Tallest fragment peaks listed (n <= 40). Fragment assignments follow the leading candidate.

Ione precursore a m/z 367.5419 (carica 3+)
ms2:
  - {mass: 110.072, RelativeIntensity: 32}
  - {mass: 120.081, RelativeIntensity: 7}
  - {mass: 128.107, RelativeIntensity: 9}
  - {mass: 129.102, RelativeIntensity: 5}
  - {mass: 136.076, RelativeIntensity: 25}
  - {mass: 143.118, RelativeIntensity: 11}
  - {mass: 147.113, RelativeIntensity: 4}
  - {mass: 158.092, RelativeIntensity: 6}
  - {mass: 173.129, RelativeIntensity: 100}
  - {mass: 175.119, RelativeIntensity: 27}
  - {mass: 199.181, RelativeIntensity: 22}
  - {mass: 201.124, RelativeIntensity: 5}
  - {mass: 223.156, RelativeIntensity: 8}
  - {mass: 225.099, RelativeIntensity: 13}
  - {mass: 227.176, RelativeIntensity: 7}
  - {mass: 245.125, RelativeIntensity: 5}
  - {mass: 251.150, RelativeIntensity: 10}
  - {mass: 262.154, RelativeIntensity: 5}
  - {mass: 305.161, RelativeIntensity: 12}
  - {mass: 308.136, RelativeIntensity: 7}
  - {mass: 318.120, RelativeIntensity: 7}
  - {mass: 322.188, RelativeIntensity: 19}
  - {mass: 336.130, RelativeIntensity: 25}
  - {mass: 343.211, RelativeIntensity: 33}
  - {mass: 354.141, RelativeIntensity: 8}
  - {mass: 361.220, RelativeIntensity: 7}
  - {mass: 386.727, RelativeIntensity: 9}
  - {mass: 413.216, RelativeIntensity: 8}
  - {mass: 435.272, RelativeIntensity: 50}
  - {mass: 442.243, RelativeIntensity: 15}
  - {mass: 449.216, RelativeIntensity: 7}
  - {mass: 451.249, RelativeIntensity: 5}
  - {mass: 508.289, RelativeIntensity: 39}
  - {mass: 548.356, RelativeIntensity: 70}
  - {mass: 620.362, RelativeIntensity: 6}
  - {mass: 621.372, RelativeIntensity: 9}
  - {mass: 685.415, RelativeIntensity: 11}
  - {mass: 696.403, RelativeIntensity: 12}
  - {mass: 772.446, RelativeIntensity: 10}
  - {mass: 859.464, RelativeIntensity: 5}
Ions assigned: y1 +K = 147.11, y3 +HE = 413.22, y6 +GLL = 696.40, y7 +Y = 859.46, y1-H2O = 129.10, y4-H2O = 508.29, y5-H2O = 621.37, Imm-H = 110.07, Imm-Y = 136.08
Ranked matches:
1. AGLYGLLHEK (confidence 90%)
Modifications: none | Molecular formula: C51H81N13O14 | Matched intensity: 21% | Bonds covered: 4 of 9 | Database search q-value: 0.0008 | Observed mass: 1099.604 Da | Residues whose order the peaks leave open: A1-L3, G5-L7, H8-E9

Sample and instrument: Taxon: Moorella thermoacetica ATCC 39073. The sample: strain: ATCC 39073. Proteins were proteolysed with trypsin. Instrument = Orbitrap Fusion Lumos; fragmentation = HCD.